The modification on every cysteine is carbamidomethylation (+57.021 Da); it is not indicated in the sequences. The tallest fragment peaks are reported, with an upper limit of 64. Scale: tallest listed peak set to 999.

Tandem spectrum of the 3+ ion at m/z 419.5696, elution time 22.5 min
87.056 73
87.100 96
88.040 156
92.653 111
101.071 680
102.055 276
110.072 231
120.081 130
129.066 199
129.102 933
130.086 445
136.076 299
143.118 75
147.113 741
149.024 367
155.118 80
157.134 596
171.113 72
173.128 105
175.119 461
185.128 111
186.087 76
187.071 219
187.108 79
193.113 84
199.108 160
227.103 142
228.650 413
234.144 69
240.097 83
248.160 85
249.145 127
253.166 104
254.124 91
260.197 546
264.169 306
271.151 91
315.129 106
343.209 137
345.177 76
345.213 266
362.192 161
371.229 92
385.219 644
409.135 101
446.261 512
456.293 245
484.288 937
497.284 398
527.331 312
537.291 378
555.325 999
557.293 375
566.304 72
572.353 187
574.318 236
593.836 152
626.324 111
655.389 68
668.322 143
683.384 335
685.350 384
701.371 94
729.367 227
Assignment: LRDVAQQGELK - almost certain
Formula: C53H93N17O18 | Calculated mass: 1255.6884 Da | Precursor mass error: -1.2 ppm | Organism: Sparus aurata | Neutral mass: 1255.687 Da | Residues the ladder does not order: L1-D3, G8-E9
Fragment ions: 88.040 -> immonium D; 101.071 -> immonium Q; 102.055 -> immonium E; 129.102 -> y1-H2O; 130.086 -> y1-NH3; 147.113 -> y1; 193.113 -> b3^2; 253.166 -> b2-NH3; 260.197 -> y2; 315.129 -> internal-QGE; 371.229 -> y3-H2O; 385.219 -> b3; 446.261 -> y4; 456.293 -> a4; 484.288 -> b4; 527.331 -> a5; 555.325 -> b5; 557.293 -> y5-NH3; 574.318 -> y5; 655.389 -> a6; 683.384 -> b6; 685.350 -> y6-NH3

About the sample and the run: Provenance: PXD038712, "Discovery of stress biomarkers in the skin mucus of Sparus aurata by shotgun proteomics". Taxon: Sparus aurata. Conditions of this sample: material: skin mucus; treatment: hypoxia. Digestion: trypsin. The data come from Q Exactive.